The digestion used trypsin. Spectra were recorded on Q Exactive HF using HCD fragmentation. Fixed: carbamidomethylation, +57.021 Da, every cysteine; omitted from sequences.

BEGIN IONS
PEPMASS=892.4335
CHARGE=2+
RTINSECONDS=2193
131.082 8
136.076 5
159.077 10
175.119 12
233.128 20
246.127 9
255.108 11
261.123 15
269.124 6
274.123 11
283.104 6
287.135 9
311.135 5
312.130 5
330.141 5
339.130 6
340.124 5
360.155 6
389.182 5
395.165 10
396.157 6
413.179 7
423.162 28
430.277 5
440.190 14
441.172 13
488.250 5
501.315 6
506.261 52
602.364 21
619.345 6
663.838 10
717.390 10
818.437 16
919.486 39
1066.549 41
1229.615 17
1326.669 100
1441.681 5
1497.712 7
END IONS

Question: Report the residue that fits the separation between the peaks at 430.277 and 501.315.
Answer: A difference of 71.038 is observed; it matches alanine (A), residue mass 71.037.

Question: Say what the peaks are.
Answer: {"175.119": "y1 +R", "430.277": "y4 +AAL", "501.315": "y5 +A", "602.364": "y6 +T", "717.390": "y7 +D", "818.437": "y8 +T", "919.486": "y9 +T", "1066.549": "y10 +F", "1229.615": "y11 +Y", "1326.669": "y12 +P", "663.838": "y12++", "287.135": "b4", "269.124": "b4-H2O", "440.190": "b6-H2O", "441.172": "b6-NH3", "131.082": "int(GT-CO)", "159.077": "int(GT)", "233.128": "int(PY-CO)", "261.123": "int(PY)", "330.141": "int(GTGN)", "136.076": "immonium Y"}

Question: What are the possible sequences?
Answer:
- GAGTGNPYFTTDTAAALR [confident]

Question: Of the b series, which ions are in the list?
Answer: b4.

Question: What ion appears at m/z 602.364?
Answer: The m/z 602.364 peak is y6, meaning the last 6 residues (TAAALR), charge 1+.